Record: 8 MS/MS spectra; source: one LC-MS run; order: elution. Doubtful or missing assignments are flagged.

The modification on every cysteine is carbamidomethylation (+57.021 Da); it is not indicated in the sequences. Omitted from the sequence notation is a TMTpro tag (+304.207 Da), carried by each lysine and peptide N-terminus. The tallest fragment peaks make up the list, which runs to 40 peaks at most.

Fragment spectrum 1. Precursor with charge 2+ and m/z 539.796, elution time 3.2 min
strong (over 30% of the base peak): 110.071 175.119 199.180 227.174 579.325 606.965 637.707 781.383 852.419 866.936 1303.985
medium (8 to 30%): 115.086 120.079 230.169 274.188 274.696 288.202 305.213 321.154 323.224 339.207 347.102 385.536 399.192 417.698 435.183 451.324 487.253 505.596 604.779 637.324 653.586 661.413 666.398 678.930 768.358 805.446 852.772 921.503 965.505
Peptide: unassigned

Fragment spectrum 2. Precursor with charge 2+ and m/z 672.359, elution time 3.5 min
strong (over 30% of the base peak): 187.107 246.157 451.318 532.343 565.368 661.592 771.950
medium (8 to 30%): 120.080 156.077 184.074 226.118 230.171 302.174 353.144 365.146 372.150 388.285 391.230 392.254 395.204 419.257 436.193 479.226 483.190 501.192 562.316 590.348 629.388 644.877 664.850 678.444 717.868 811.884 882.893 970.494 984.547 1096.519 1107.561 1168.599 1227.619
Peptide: no confident match

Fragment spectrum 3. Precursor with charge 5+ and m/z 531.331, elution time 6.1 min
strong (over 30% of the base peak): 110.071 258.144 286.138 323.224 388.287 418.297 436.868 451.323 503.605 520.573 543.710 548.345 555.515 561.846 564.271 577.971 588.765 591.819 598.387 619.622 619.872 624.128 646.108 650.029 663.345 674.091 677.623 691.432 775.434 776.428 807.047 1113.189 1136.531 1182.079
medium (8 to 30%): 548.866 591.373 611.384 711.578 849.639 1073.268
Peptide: unidentified

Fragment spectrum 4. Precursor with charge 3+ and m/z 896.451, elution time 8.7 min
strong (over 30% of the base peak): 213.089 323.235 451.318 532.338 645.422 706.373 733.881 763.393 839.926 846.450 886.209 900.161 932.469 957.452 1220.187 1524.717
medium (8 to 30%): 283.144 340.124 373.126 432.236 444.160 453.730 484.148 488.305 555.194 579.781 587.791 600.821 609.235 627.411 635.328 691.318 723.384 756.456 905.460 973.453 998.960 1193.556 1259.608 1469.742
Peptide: not identified

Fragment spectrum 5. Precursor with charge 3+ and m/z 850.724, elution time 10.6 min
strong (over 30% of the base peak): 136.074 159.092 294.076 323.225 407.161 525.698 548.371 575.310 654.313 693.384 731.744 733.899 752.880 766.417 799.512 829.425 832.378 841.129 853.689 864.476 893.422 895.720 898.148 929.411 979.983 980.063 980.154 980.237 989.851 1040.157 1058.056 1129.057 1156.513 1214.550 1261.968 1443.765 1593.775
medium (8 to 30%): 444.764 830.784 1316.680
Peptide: QM[+15.9949]SVPGIFNPHEIPEEMCD (0.30)
Ions assigned:
m/z 294.076: y2+
m/z 766.417: b4+
m/z 829.425: b12++
m/z 1129.057: b17++

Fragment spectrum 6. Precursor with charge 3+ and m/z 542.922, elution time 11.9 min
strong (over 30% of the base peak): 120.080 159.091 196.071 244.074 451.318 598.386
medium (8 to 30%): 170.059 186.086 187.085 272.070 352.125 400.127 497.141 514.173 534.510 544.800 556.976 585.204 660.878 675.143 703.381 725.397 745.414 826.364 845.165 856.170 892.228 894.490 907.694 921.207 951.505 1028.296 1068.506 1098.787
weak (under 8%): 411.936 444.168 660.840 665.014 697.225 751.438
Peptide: no confident match

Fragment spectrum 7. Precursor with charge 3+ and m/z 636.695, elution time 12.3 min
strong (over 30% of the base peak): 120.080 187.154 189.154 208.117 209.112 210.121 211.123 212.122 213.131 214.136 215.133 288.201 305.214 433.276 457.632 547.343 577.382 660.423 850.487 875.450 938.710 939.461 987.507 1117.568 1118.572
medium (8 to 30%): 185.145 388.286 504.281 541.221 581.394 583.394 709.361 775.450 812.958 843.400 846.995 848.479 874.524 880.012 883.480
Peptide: unassigned

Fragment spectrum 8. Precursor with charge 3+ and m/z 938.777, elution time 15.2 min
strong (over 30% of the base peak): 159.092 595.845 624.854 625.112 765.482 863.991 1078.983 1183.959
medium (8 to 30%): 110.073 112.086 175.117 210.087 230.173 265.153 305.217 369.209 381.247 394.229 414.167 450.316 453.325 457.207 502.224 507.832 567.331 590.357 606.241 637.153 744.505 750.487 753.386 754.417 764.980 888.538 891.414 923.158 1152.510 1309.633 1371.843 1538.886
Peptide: no confident match

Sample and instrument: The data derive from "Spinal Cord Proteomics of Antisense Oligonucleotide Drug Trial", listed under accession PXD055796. The sample is from Homo sapiens. Conditions of this sample: run type: fraction series; material: spinal cord tissue; extract: high-pH reversed-phase peptide fraction; fraction: 55. Cleaved with trypsin. The mass spectrometer used was Orbitrap Astral, with HCD as the fragmentation method.